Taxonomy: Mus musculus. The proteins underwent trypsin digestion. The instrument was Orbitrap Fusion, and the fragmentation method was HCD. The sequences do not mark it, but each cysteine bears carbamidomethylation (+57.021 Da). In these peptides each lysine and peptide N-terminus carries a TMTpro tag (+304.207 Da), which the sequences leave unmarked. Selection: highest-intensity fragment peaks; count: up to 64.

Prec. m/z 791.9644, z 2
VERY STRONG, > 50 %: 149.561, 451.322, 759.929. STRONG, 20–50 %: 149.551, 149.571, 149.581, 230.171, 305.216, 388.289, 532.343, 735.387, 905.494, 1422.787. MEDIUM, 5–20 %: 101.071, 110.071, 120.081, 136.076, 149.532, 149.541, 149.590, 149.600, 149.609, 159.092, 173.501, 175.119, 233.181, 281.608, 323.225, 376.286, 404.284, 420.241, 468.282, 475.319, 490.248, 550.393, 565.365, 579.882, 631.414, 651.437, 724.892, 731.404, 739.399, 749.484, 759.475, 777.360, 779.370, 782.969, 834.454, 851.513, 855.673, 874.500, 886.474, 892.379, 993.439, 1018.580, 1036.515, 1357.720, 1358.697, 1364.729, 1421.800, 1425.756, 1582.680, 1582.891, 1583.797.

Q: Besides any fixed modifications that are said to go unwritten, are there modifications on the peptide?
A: Yes, the peptide bears deamidation on N1.

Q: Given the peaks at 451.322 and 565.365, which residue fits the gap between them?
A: Subtraction gives 114.043, which matches the residue mass of asparagine (N) (114.043).

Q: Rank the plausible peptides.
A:
1) N[+0.9840]SVEVALNK (prob. 0.99)

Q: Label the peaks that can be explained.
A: whole tag = 305.216 | b1 = 420.241 | y1 = 451.322 | b2-NH3 = 490.248 | y2 = 565.365 | b4 = 735.387 | y4 = 749.484 | prec-H2O^2 = 782.969 | b5 = 834.454 | b6 = 905.494 | b7 = 1018.580

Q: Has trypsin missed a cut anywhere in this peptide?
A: No, none.

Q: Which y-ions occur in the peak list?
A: y1, y2 and y4.